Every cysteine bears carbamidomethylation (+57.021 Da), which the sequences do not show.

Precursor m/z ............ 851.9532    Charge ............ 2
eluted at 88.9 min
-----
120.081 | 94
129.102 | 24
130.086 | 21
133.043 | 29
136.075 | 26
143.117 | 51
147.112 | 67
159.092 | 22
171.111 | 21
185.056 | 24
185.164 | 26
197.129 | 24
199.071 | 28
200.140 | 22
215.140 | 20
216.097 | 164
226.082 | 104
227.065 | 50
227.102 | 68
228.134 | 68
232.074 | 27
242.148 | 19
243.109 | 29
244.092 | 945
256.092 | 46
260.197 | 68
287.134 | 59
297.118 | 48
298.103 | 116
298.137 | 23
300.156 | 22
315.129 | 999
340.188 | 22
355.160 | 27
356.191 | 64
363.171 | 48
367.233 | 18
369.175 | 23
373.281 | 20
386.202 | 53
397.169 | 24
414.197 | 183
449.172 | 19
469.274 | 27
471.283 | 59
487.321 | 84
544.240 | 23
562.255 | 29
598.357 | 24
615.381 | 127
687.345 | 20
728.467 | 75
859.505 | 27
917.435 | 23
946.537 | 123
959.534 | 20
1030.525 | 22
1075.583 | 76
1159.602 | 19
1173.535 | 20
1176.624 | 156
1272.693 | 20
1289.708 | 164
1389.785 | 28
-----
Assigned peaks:
mz,ion
147.112,y1 +K
260.197,y2 +I
373.281,y3 +L
487.321,y4 +N
615.381,y5 +Q
728.467,y6 +I
859.505,y7 +M
946.537,y8 +S
1075.583,y9 +E
1176.624,y10 +T
1289.708,y11 +L
244.092,b2 +NE
315.129,b3 +A
414.197,b4 +V
129.102,y1-H2O
130.086,y1-NH3
598.357,y5-NH3
1159.602,y10-NH3
1272.693,y11-NH3
226.082,b2-H2O
227.065,b2-NH3
297.118,b3-H2O
298.103,b3-NH3
397.169,b4-NH3
216.097,a2
287.134,a3
386.202,a4
143.117,AV-CO internal
171.111,AV internal
197.129,LT-H2O internal
200.140,NL-CO internal
215.140,LT internal
228.134,NL internal
242.148,IQ internal
243.109,QN internal
300.156,EAV internal
356.191,IQN internal
449.172,TESM internal
469.274,IQNL internal
Best match: NEAVLTESMIQNLIK
Conf.: 99%
Mods: none
Formula: C73H127N19O25S
Error: -3.1 ppm
Matched intensity: 84%
Cleavages seen: 13 of 14
Source protein: Protein diaphanous homolog 1 (DIAPH1, O60610)
Precursor neutral mass: 1701.892 Da

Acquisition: Taxonomy: Homo sapiens. Sample conditions: clinical group: rheumatoid arthritis; material: CD14+ monocytes; treatment: tocilizumab; time: 4 months; method: LC-MS/MS Q Exactive. Fragment ions were generated by HCD.